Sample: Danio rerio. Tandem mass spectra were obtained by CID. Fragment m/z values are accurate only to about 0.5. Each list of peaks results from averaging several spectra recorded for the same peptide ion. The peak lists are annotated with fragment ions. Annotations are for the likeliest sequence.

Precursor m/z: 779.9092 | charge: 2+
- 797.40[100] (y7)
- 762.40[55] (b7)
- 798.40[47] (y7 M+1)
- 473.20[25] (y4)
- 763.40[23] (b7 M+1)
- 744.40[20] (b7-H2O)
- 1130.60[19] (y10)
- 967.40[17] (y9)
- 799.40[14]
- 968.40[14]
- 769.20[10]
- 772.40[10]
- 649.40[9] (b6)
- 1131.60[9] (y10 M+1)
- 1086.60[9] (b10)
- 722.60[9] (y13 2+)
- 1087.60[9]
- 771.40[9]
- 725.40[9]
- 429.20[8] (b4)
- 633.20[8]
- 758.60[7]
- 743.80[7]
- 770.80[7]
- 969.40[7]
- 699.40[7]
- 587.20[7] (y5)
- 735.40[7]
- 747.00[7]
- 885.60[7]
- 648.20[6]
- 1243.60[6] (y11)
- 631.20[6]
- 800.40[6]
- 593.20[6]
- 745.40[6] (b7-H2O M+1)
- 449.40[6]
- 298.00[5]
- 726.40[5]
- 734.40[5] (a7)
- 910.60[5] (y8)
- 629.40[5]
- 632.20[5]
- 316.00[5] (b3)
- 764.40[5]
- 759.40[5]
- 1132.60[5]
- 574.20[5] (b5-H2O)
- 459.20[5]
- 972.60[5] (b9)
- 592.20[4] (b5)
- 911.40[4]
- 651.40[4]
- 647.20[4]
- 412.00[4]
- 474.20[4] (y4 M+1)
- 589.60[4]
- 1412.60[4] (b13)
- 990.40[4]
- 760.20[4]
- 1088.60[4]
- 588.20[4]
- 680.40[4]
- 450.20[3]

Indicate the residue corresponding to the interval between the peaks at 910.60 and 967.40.
Observed difference: 56.80. Matching residue: glycine (G). Residue mass: 57.02.

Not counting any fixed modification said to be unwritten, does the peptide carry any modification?
No, there is none to report.

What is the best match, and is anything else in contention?
1. DSIIYGIPLNPNDK - 99%

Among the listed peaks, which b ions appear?
b3, b4, b5, b6, b7, b9, b10 and b13.

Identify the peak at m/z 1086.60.
m/z 1086.60 is due to b10, that is, the first 10 residues (DSIIYGIPLN), charge 1+.

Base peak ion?
The ion observed at m/z 797.40 is y7. It represents the last 7 residues (PLNPNDK), charge 1+.

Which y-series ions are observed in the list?
y4, y5, y7, y8, y9, y10, y11 and y13.